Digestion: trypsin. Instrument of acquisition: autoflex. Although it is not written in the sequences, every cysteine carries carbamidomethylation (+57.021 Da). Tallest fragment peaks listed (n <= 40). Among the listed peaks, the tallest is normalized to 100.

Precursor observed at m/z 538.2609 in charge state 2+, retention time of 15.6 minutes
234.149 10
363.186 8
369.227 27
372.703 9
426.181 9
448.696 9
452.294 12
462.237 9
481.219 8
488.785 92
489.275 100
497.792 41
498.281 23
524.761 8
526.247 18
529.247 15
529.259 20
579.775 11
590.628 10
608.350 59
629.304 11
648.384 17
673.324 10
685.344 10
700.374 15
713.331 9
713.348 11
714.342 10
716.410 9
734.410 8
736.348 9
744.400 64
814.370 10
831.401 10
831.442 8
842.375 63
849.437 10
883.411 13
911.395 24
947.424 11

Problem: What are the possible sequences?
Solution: VRT(ph)IYESK, probability 0.99

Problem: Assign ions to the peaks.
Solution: 363.19 -> y3 | 372.70 -> b6-98(2+) | 452.29 -> b4-98 | 489.28 -> prec-98(2+) | 526.25 -> y4 | 529.26 -> prec-18(2+) | 713.33 -> b5 | 744.40 -> b6-98 | 831.44 -> b7-98 | 842.38 -> b6 | 911.40 -> b7-18